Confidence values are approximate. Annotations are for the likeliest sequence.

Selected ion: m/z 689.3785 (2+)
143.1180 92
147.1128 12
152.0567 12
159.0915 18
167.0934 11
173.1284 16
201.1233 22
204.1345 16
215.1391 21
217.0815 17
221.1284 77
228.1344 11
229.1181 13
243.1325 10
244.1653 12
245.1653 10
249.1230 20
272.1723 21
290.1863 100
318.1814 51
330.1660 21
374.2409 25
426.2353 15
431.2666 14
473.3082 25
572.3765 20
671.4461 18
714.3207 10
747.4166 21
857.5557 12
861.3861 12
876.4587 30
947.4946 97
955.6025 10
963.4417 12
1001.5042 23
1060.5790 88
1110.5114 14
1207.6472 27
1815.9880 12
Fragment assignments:
y2 +PR	272.17
y6	747.42
y7 +E	876.46
y8 +A	947.49
y9 +L	1060.58
y10 +F	1207.65
b2 +[Carbamidomethyl]-LF	318.18
b3 +L	431.27
a1	143.12
a2	290.19
internal-SI-28	173.13
internal-SI	201.12
internal-QSIP	426.24
Possible peptides:
1. [Carbamidomethyl]-LFLAEFQSIPR: medium, 80%
Measured neutral mass: 1376.742 Da

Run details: Sample organism: Mus musculus. Recorded for this sample: strain: NOD; material: pancreatic islets. Digestion: trypsin. Run on timsTOF. Fragment peaks have been charge-reduced to 1+ wherever their charge could be determined.